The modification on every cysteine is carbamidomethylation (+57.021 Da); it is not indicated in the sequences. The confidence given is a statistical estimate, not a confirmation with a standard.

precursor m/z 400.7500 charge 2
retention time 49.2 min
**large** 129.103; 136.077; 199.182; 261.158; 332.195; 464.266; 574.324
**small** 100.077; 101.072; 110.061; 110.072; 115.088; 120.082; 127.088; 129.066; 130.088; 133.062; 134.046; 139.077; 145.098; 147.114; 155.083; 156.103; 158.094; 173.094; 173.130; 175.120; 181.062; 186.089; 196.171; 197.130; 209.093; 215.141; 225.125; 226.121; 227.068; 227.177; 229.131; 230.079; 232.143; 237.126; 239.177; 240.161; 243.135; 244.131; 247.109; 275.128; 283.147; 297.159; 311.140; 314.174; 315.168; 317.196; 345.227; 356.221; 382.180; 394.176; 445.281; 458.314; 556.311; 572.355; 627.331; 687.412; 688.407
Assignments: 147.114 y1 +K, 332.195 y3 +QG, 445.281 y4 +I, 574.324 y5 +E, 687.412 y6 +I, 227.177 b2 +LI, 356.221 b3 +E, 129.103 y1-H2O, 130.088 y1-NH3, 315.168 y3-NH3, 556.311 y5-H2O, 199.182 a2, 101.072 immonium Q
Candidates, best first:
  LIEIQGK (30%)
  LLEIQGK (30%)
  LLELQGK (30%)

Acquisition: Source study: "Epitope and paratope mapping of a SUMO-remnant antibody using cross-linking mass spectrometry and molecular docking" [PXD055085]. The sample comes from Oryctolagus sp. 'Rabbit_OD'. The study characterises a rabbit SUMO-remnant antibody that enriches peptides carrying the NQTGG remnant. It uses de novo sequencing of the antibody after digestion with different proteases, and cross-linking of the antibody with NQTGG-containing peptides, to map the paratope and key residues in the complementarity-determining regions. Conditions of this sample: material: purified SUMO-remnant antibody; treatment: cross-linked with NQTGG peptide (DSS). Enzyme: trypsin.